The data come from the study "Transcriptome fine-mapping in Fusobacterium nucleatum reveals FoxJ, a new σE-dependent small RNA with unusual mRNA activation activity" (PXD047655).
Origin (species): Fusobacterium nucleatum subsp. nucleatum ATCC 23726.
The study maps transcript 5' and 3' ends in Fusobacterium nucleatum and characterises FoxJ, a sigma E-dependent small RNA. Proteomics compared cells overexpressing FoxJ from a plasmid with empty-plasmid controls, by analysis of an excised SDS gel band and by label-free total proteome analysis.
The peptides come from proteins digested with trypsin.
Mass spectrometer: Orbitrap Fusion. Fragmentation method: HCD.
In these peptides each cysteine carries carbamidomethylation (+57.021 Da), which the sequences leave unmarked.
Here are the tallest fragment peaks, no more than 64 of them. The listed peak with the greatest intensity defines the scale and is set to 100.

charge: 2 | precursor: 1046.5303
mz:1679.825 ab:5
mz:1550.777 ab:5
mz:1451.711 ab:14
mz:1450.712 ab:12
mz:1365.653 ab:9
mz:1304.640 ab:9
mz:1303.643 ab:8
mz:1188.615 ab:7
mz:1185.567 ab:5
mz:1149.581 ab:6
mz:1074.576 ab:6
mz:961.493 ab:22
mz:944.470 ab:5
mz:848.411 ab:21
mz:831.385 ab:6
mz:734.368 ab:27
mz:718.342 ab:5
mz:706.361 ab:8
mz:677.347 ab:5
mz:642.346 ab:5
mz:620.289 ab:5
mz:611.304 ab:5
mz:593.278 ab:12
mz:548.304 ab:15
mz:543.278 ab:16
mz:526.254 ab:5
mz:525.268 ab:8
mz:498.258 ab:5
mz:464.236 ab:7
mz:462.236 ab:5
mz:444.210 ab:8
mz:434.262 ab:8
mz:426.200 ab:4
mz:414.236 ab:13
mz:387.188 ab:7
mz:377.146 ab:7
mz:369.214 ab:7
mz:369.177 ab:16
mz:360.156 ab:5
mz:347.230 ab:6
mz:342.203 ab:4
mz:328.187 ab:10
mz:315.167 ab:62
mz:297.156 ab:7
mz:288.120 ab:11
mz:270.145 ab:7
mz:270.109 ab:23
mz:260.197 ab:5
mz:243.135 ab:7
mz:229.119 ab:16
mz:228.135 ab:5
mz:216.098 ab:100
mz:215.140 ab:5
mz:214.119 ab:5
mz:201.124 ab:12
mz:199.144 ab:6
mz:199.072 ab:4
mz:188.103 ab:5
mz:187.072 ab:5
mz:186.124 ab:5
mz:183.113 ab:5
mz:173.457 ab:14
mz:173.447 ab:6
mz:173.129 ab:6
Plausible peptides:
1. TNVVEVFDNILNGENSSLK: confident, 99%
Modified residues: none
Formula: C90H146N24O33
Explained intensity: 69%
Bonds covered: 16 of 18
Precursor neutral mass: 2091.046 Da
Annotated peaks:
y2: 260.197
y3: 347.230
y4: 434.262
y5: 548.304
y6: 677.347
y7: 734.368
y8: 848.411
y9: 961.493
y10: 1074.576
y11: 1188.615
y12: 1303.643
y13: 1450.712
b2: 216.098
b3: 315.167
b4: 414.236
b5: 543.278
b6: 642.346
y8-NH3: 831.385
y9-NH3: 944.470
b2-NH3: 199.072
b3-H2O: 297.156
b5-H2O: 525.268
b5-NH3: 526.254
a2: 188.103
SL-CO internal: 173.129
SL-H2O internal: 183.113
NV-CO internal: 186.124
VV internal: 199.144
SL internal: 201.124
NV internal: 214.119
NI internal: 228.135
VE internal: 229.119
VVE internal: 328.187
FDN internal: 377.146
y12 isotope: 1304.640
y13 isotope: 1451.711
Looks chimeric with: DATVLEVTDGCLLIETSEK (2+), giving b2 187.072, b3 288.120, b4 387.188, y4 464.236, y5 593.278, y6 706.361, y10 1149.581, y12 1365.653